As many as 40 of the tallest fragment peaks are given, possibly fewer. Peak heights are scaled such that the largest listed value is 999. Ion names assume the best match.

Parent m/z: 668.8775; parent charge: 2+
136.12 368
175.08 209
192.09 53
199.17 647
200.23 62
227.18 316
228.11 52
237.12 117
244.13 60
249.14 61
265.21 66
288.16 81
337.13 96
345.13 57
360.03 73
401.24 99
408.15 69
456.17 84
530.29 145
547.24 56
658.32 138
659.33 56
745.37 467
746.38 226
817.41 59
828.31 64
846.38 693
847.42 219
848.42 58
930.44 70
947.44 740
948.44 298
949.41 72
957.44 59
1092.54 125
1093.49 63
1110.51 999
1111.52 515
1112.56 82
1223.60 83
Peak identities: y_1 (175.08) | y_2 (288.16) | y_3 (401.24) | y_4 (530.29) | y_5 (658.32) | y_6 (745.37) | y_7 (846.38) | y_8 (947.44) | y_9 (1110.51) | y_10 (1223.60) | b_2 (227.18) | y_7-H2O (828.31) | y_8-NH3 (930.44) | y_9-H2O (1092.54) | a_2 (199.17) | imm(Y) (136.12) | y_5 isotope (659.33) | y_6 isotope (746.38) | y_7 isotope (847.42) | y_8 isotope (948.44) | y_9 isotope (1111.52)
Rank 1: LLYTTSQELLR (confident, 99%)
Modified residues: none | Elemental formula: C60H101N15O19 | Explained intensity: 83% | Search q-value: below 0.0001 | Neutral mass: 1335.740 Da | Order taken from the database: none

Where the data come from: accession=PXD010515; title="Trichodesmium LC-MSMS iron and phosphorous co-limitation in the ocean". Sampled organism(s): Trichodesmium erythraeum IMS101. Conditions of this sample: strain: IMS101. The sample was digested using trypsin. Measurements were performed with Orbitrap Fusion as the instrument. Fragment tolerance: 0.5 m/z.